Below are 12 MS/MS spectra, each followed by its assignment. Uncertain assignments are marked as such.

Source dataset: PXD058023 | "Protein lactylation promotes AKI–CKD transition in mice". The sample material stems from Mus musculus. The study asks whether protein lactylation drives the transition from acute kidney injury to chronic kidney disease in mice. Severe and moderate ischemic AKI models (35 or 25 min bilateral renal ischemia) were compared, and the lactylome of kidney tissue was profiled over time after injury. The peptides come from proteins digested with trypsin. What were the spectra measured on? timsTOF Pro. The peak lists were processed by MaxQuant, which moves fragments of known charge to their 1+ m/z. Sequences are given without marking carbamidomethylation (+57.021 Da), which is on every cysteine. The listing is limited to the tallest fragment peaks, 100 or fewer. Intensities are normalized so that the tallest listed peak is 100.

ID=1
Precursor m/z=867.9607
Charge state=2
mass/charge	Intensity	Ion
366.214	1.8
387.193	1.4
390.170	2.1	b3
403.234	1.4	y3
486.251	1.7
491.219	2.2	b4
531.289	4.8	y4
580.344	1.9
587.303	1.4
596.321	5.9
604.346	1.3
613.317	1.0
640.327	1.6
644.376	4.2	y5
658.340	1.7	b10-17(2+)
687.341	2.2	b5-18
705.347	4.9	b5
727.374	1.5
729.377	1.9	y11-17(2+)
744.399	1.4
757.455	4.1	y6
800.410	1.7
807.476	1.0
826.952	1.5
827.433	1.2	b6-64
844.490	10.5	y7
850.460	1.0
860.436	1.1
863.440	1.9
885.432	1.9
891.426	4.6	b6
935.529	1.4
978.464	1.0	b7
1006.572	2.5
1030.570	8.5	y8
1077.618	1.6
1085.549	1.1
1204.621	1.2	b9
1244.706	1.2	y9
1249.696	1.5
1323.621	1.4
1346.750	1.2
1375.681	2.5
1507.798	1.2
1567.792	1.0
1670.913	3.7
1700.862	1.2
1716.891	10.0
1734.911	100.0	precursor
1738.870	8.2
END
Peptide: M(ox)LETK(hib)WSLLQQQK [90%]
Chemical formula: C77H127N19O24S; Explained intensity: 69%; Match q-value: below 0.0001; From protein: Keratin, type II cytoskeletal 8 (Krt8, P11679); Protein positions: 124-136; Taxon: Mus musculus; Residues whose order the peaks leave open: M1-E3, Q11-K13

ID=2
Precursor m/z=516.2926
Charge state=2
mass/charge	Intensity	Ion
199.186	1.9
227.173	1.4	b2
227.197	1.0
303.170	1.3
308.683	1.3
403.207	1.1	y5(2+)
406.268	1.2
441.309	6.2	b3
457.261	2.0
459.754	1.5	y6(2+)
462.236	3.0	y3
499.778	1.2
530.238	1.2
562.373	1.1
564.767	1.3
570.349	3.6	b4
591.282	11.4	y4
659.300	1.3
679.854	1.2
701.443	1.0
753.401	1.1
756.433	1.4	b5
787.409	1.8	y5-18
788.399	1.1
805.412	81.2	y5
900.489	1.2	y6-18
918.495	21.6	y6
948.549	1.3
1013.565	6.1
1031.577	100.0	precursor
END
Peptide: LLK(hib)EWEK [90%]
Chemical formula: C49H78N10O14; Explained intensity: 90%; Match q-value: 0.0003; From protein: Threonine--tRNA ligase 1, cytoplasmic (Tars1, Q9D0R2); Protein positions: 306-312; Taxon: Mus musculus; Residues whose order the peaks leave open: E6-K7

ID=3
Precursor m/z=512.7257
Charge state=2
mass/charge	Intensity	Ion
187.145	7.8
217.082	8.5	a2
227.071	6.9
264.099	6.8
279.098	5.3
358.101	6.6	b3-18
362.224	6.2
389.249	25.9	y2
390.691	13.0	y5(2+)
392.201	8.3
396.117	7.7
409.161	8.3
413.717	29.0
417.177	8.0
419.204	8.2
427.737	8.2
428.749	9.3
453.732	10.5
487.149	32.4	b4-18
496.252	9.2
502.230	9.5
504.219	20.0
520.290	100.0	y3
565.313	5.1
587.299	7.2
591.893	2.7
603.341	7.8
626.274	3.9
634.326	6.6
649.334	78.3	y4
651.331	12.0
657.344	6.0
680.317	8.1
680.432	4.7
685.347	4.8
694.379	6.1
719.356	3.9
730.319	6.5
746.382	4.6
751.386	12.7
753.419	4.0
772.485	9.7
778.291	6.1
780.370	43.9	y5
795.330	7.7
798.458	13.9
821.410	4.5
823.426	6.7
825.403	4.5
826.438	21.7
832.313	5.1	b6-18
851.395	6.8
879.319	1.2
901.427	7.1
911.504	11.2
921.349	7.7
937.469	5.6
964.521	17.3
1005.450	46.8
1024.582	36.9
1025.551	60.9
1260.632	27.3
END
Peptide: EDMEMK(hib)R [90%]
Chemical formula: C40H69N11O16S2; Explained intensity: 35%; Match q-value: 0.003; From protein: Utrophin (Utrn, E9Q6R7); Protein positions: 578-584; Taxon: Mus musculus; Residues whose order the peaks leave open: E1-D2, K6-R7

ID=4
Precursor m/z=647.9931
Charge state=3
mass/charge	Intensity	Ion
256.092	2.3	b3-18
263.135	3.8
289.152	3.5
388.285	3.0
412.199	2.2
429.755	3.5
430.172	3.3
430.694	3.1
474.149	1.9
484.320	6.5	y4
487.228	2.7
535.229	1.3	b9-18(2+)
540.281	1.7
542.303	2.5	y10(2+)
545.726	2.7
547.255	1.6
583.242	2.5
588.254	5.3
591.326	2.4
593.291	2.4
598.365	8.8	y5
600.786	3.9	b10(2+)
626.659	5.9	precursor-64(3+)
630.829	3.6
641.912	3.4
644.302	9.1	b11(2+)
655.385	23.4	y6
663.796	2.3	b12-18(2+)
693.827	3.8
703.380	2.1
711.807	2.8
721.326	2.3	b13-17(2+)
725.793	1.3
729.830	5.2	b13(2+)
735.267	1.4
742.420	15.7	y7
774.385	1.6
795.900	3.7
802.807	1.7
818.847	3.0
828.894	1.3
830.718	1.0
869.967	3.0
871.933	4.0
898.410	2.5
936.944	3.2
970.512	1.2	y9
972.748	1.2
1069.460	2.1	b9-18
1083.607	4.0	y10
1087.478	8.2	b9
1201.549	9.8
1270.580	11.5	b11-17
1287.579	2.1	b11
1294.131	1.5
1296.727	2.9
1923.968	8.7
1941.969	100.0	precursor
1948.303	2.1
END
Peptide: GSESHK(hib)M(ox)IDLSGNPVLR [35%]

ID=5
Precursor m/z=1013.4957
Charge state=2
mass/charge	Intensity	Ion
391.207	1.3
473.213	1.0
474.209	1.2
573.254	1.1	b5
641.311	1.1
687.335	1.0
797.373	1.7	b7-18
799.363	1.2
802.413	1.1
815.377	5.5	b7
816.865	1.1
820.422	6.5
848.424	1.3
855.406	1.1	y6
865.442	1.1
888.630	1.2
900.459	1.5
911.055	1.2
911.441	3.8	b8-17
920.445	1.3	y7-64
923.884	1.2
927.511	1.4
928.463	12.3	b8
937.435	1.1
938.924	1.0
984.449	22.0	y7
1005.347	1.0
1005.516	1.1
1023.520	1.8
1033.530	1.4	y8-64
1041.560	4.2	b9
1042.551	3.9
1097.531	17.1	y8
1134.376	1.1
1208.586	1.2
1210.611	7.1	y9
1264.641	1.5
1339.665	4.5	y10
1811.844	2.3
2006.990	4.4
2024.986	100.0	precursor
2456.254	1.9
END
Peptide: TLNDELEIIEGM(ox)K(hib)FDR selected as M+1 [40%]

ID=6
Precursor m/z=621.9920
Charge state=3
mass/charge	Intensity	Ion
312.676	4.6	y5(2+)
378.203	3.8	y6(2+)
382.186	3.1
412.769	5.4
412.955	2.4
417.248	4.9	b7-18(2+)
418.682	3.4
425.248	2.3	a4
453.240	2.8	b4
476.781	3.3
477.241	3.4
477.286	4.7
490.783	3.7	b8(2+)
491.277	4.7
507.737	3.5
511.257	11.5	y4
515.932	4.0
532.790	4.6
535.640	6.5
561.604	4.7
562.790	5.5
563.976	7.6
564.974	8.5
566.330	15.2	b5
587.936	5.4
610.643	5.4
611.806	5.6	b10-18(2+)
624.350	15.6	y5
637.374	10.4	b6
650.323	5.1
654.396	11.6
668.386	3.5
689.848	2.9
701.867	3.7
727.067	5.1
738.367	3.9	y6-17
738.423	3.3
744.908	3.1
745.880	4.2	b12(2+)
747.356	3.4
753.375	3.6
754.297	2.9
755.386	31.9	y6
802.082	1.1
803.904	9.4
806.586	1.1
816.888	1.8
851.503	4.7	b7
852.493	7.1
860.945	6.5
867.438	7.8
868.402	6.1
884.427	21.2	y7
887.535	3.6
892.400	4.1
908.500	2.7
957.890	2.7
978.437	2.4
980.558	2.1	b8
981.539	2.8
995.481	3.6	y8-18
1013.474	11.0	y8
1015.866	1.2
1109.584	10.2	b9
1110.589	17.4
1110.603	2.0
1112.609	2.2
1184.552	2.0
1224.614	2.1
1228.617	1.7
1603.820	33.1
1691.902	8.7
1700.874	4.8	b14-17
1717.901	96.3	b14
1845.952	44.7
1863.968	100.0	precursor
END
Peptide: TTHLIAK(hib)EEMIHNLQ [90%]
Chemical formula: C81H134N22O26S; Explained intensity: 55%; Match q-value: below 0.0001; From protein: 26S proteasome non-ATPase regulatory subunit 12 (Psmd12, Q9D8W5); Protein positions: 442-456; Taxon: Mus musculus; Residues whose order the peaks leave open: T1-L4, N13-L14

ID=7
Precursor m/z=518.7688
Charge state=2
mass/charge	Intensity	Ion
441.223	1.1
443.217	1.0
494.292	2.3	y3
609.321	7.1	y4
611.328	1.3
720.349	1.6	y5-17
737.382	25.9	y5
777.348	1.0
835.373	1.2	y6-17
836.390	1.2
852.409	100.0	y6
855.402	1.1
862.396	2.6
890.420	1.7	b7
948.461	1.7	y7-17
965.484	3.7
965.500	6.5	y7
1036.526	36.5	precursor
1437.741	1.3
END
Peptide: AIDQDK(lac)FK [75%]

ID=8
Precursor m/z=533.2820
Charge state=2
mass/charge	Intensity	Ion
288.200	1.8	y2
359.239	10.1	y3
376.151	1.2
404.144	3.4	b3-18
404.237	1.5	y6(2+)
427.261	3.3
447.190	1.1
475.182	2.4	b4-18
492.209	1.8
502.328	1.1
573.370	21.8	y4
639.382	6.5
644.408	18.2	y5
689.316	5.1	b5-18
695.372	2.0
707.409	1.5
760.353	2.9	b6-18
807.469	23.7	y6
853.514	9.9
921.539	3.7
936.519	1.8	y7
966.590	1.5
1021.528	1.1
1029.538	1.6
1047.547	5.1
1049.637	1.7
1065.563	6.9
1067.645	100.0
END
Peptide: EEYAK(hib)ALR [90%]
Chemical formula: C47H76N12O16; Explained intensity: 38%; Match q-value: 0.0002; From protein: Enoyl-CoA delta isomerase 3, peroxisomal (Eci3, Q78JN3); Protein positions: 299-306; Taxon: Mus musculus; Residues whose order the peaks leave open: L7-R8

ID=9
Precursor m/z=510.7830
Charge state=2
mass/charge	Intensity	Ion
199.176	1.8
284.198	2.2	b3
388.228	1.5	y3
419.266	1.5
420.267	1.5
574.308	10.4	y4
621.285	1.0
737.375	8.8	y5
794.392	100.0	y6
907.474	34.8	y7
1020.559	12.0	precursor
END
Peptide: ILGYWNVR [99%]
Chemical formula: C49H73N13O11; Explained intensity: 97%; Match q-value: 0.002; From protein: Glutathione S-transferase Mu 1 (Gstm1, P10649); Protein positions: 4-11; Taxon: Mus musculus; Residues whose order the peaks leave open: N6-R8

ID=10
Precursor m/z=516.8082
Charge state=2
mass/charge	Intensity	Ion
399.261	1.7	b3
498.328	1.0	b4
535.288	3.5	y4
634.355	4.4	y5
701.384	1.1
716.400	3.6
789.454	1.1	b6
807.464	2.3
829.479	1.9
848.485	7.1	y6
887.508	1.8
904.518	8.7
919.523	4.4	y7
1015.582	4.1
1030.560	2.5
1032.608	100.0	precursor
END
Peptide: LAK(hib)VYQPK [90%]
Chemical formula: C49H81N11O13; Explained intensity: 83%; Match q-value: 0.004; From protein: Protein FAM98A (Fam98a, Q3TJZ6); Protein positions: 246-253; Taxon: Mus musculus; Residues whose order the peaks leave open: Y5-Q6, P7-K8

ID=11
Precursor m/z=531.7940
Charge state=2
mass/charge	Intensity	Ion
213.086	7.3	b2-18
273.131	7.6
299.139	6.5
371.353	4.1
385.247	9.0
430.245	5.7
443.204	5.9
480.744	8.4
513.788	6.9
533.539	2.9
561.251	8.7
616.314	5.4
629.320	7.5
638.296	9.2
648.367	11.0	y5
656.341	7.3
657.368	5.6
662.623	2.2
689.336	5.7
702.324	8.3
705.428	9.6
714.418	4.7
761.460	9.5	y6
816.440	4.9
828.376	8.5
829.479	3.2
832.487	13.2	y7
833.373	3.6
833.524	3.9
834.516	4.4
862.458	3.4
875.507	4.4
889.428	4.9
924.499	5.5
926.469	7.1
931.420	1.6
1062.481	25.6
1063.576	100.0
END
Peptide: TEALTSAK(hib)R [35%]

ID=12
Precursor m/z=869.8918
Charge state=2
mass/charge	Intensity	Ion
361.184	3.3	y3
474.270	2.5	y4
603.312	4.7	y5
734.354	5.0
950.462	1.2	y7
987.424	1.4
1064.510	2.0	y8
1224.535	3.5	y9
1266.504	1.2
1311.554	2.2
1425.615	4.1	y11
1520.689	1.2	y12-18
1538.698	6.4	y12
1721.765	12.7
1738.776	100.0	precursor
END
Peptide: EALNSCNK(lac)M(ox)EIEGR [90%]
Chemical formula: C68H115N21O28S2; Explained intensity: 85%; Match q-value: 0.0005; From protein: Nucleolin (Ncl, P09405); Protein positions: 539-552; Taxon: Mus musculus; Residues whose order the peaks leave open: E1-A2, N4-S5, K8-M9, E12-R14